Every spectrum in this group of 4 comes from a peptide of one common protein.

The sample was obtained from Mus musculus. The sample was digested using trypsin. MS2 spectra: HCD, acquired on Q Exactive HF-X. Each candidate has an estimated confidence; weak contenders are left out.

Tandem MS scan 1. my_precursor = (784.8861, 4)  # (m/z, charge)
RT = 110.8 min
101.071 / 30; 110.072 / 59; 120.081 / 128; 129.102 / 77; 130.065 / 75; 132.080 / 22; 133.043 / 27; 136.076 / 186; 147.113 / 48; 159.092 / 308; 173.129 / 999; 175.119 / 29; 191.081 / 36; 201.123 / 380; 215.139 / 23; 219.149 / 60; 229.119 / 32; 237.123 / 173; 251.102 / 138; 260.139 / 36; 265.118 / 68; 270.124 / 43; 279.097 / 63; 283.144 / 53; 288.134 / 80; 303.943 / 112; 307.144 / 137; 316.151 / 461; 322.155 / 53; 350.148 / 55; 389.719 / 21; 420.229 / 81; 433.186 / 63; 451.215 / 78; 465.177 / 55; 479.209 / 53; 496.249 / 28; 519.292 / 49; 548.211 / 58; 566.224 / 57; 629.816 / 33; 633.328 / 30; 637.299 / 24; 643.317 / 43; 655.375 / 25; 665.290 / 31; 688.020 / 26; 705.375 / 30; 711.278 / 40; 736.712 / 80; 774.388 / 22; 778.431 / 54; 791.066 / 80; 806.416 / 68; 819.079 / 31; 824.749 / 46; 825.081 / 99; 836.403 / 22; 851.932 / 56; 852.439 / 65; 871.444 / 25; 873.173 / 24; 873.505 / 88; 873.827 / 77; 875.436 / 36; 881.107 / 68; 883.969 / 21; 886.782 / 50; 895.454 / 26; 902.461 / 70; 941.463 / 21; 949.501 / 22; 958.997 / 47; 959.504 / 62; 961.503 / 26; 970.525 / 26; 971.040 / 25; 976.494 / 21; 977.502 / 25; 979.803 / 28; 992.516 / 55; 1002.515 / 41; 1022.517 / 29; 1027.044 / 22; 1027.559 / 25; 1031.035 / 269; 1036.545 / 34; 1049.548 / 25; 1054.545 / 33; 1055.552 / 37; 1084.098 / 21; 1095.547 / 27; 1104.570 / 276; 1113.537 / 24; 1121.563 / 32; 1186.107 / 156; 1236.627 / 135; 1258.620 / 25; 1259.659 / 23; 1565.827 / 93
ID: SLDYWTYFGSLTHPPLHESVTWVIC[Carbamidomethyl]K (prob. 99%)
Fragment annotation: 147.113 [y1], 307.144 [y2], 420.229 [y3], 519.292 [y4], 705.375 [y5], 806.416 [y6], 992.516 [y8], 1121.563 [y9], 1258.620 [y10], 629.816 [y10++], 1565.827 [y13], 851.932 [y14++], 902.461 [y15++], 958.997 [y16++], 1002.515 [y17++], 1031.035 [y18++], 1104.570 [y19++], 736.712 [y19+++], 1186.107 [y20++], 791.066 [y20+++], 1236.627 [y21++], 824.749 [y21+++], 886.782 [y22+++], 201.123 [b2], 316.151 [b3], 479.209 [b4], 665.290 [b5], 129.102 [y1-H2O], 1022.517 [y18-NH3++], 1095.547 [y19-H2O++], 173.129 [a2], 451.215 [a4], 637.299 [a5], 215.139 [int. LT], 229.119 [int. LD], 237.123 [int. TY-CO], 251.102 [int. DY-CO], 260.139 [int. WT-CO], 265.118 [int. TY], 270.124 [int. WT-H2O], 279.097 [int. DY], 288.134 [int. WT], 322.155 [int. YW-CO], 350.148 [int. YW], 465.177 [int. DYW], 566.224 [int. DYWT], 110.072 [H immonium], 120.081 [F immonium], 133.043 [C(cam) immonium], 136.076 [Y immonium], 159.092 [W immonium], 825.081 [y21+++ M+1], 852.439 [y14++ M+1], 959.504 [y16++ M+1]

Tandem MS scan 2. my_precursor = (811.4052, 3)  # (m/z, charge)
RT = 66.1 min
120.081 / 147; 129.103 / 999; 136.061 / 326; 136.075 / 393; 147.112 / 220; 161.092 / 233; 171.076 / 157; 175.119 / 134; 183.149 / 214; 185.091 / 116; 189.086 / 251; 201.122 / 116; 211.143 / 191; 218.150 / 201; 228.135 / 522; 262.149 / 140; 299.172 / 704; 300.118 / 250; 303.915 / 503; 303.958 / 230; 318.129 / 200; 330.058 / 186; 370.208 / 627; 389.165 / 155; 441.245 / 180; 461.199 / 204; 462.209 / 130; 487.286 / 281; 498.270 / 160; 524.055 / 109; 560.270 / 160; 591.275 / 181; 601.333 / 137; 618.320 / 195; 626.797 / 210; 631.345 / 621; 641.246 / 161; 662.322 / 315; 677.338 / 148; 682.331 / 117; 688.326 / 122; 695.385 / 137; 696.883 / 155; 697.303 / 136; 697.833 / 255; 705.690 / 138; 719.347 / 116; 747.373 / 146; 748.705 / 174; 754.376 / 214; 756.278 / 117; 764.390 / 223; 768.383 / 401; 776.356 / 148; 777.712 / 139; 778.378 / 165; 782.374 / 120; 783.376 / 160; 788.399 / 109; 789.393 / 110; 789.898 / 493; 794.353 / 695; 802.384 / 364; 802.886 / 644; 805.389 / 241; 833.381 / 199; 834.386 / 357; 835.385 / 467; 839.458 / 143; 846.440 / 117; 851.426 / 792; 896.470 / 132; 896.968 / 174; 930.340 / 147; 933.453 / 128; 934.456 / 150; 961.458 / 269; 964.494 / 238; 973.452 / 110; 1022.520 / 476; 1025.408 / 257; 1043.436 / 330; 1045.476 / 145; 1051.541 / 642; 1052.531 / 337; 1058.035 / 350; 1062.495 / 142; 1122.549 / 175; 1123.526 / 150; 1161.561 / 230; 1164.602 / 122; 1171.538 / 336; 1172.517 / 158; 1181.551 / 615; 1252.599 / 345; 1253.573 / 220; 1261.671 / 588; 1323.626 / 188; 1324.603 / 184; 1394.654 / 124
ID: TSEAN[Deamidated]HDSSLKPLSISYNPATAK (prob. 95%)
Fragment annotation: 147.112 [y1], 218.150 [y2], 487.286 [y5], 601.333 [y6], 764.390 [y7], 851.426 [y8], 964.494 [y9], 1051.541 [y10], 1261.671 [y12], 631.345 [y12++], 695.385 [y13++], 896.470 [y17++], 1022.520 [y19++], 1058.035 [y20++], 705.690 [y20+++], 1122.549 [y21++], 748.705 [y21+++], 777.712 [y22+++], 189.086 [b2], 318.129 [b3], 389.165 [b4], 641.246 [b6], 756.278 [b7], 930.340 [b9], 1043.436 [b10], 1171.538 [b11], 973.452 [b18++], 129.103 [y1-H2O], 201.122 [y2-NH3], 747.373 [y7-NH3], 834.386 [y8-NH3], 171.076 [b2-H2O], 300.118 [b3-H2O], 1025.408 [b10-H2O], 682.331 [b13-H2O++], 782.374 [b15-H2O++], 161.092 [a2], 805.389 [precursor-H2O+++], 136.075 [Y immonium], 896.968 [y17++ M+1]

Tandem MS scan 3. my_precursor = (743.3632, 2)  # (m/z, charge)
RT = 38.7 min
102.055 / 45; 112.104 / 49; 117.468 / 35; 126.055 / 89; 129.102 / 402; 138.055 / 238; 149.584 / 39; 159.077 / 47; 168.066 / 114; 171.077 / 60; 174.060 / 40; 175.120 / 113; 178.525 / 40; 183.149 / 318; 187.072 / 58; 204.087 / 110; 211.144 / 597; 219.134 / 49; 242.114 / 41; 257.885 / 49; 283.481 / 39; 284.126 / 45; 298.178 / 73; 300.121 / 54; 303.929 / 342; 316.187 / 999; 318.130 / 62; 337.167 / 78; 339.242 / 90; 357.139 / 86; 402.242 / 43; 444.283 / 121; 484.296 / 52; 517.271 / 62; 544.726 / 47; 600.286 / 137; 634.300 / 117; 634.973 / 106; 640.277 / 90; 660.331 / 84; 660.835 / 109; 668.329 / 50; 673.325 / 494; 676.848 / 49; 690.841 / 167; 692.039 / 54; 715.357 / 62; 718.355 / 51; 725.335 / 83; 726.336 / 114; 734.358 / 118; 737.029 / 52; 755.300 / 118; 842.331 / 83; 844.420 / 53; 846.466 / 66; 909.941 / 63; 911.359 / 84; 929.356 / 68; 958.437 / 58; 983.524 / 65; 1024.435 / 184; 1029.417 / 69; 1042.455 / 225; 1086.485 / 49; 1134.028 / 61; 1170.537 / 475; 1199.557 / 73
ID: TSEANHDSSLKPLS (prob. 99%)
Fragment annotation: 219.134 [y2], 316.187 [y3], 444.283 [y4], 846.466 [y8], 983.524 [y9], 318.130 [b3], 640.277 [b6], 755.300 [b7], 842.331 [b8], 929.356 [b9], 1042.455 [b10], 1170.537 [b11], 634.300 [b12++], 690.841 [b13++], 298.178 [y3-H2O], 171.077 [b2-H2O], 300.121 [b3-H2O], 911.359 [b9-H2O], 1024.435 [b10-H2O], 734.358 [precursor-H2O++], 339.242 [int. LKP], 102.055 [E immonium]

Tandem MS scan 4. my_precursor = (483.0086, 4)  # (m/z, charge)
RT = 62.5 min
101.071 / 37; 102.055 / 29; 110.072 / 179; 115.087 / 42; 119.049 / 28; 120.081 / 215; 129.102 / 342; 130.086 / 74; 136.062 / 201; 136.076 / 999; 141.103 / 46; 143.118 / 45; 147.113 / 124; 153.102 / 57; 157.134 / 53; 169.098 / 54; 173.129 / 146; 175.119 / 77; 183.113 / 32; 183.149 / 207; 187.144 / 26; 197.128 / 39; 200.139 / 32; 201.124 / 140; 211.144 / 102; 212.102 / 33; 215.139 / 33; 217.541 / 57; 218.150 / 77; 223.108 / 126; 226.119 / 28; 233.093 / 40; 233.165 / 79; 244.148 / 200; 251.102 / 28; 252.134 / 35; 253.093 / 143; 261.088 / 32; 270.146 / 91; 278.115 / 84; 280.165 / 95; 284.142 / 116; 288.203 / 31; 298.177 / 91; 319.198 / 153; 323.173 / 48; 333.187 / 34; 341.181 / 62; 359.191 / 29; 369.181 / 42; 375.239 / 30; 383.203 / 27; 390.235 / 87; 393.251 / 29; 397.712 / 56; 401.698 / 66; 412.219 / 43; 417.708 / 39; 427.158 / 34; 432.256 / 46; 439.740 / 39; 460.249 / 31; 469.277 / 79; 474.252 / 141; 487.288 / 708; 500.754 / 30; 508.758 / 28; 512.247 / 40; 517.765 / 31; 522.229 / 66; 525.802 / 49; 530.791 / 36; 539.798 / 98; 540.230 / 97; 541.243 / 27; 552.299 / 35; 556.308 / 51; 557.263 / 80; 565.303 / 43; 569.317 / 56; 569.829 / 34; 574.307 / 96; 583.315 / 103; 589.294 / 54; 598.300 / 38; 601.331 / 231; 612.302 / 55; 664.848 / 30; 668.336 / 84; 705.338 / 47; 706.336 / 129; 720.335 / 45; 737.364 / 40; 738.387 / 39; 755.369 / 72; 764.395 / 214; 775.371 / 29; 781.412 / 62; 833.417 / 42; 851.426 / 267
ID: HDSSLKPLSISYNPATAK (prob. 99%)
Fragment annotation: 147.113 [y1], 218.150 [y2], 319.198 [y3], 390.235 [y4], 487.288 [y5], 244.148 [y5++], 601.331 [y6], 764.395 [y7], 851.426 [y8], 253.093 [b2], 427.158 [b4], 668.336 [b6], 383.203 [b7++], 439.740 [b8++], 539.798 [b10++], 583.315 [b11++], 664.848 [b12++], 129.102 [y1-H2O], 130.086 [y1-NH3], 200.139 [y2-H2O], 201.124 [y2-NH3], 469.277 [y5-H2O], 833.417 [y8-H2O], 417.708 [y8-NH3++], 517.765 [y10-NH3++], 522.229 [b5-H2O], 474.252 [b9-H2O++], 530.791 [b10-H2O++], 574.307 [b11-H2O++], 141.103 [int. PA-CO], 169.098 [int. PA], 183.149 [int. PL-CO], 211.144 [int. PL], 212.102 [int. NP], 223.108 [int. SY-CO], 233.093 [int. SY-H2O], 251.102 [int. SY], 252.134 [int. PAT-H2O], 270.146 [int. PAT], 278.115 [int. YN], 280.165 [int. PLS-H2O], 298.177 [int. PLS], 341.181 [int. PATA], 110.072 [H immonium], 136.076 [Y immonium]

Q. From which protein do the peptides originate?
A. Carbonic anhydrase 1 (Ca1, P13634).

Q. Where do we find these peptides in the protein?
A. TSEANHDSSLKPLS (36-49), TSEANHDSSLKPLSISYNPATAK (36-58), HDSSLKPLSISYNPATAK (41-58), SLDYWTYFGSLTHPPLHESVTWVICK (189-214).

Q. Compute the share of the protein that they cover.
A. Of 261 residues, they cover 49 (19%).